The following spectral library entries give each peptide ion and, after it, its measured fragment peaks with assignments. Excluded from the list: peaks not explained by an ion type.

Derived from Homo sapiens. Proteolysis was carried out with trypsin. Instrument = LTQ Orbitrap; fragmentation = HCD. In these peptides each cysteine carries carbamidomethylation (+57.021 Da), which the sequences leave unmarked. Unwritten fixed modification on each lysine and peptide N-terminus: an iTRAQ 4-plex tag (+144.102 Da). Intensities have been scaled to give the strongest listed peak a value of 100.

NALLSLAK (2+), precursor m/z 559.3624
145.11	25	intact tag
231.16	6	a1
259.15	24	b1
274.19	3	y1-NH3
291.21	85	y1
302.19	5	a2
330.19	50	b2
344.24	2	y2-H2O
362.25	91	y2
415.28	51	a3
426.25	2	b3-NH3
443.27	69	b3
475.34	47	y3
528.36	6	a4
544.36	6	y4-H2O
550.36	6	prec-H2O²⁺
556.36	23	b4
562.37	100	y4
625.38	17	b5-H2O
643.39	7	b5
657.44	4	y5-H2O
675.45	75	y5
738.46	10	b6-H2O
756.47	3	b6
788.54	17	y6
827.51	3	b7
859.57	11	y7
How sure: 0.99

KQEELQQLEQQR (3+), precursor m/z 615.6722
145.11	15	intact tag
158.09	9	y1-NH3
175.12	24	y1
273.19	11	b2²⁺
337.71	57	b3²⁺
402.23	100	b4²⁺
413.22	8	y3-H2O
414.21	6	y3-NH3
431.23	26	y3
456.24	7	y7-H2O²⁺
458.77	36	b5²⁺
522.80	34	b6²⁺
542.27	7	y4-H2O
560.28	36	y4
586.83	10	b7²⁺
587.33	10	b7²⁺ isotope
610.00	14	prec-NH3³⁺
673.36	37	y5
784.40	7	y6-NH3
801.42	16	y6
803.45	16	b4
How sure: 0.99